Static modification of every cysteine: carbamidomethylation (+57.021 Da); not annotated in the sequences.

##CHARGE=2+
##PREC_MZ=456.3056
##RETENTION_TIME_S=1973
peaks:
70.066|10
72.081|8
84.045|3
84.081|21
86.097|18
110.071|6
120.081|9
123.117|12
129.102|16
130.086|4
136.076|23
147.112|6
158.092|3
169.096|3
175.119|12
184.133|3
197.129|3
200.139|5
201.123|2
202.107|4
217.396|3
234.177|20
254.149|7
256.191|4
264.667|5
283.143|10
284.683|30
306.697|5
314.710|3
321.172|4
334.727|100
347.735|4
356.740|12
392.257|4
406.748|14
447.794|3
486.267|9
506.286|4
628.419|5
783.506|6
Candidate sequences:
* KPATLLLR: 0.85
Modifications: none
Molecular formula: C42H78N12O10
Mass error: +0.3 ppm
Bonds covered: 2 of 7
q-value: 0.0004
Taxon: Mus musculus
Residues whose order the peaks leave open: P2-L7
Peaks accounted for:
y1	175.119
y7	783.506
y7²⁺	392.257
y1-NH3	158.092
y6-H2O²⁺	334.727
precursor-NH3²⁺	447.794
imm. P	70.066
imm. K-NH3	84.081
imm. L/I	86.097

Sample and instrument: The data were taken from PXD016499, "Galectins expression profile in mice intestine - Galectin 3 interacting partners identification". Taxon: Mus musculus. Conditions of this sample: strain: C57BL/6; material: jejunum enterocytes. The digest was prepared with trypsin. For these spectra the fragmentation method was HCD.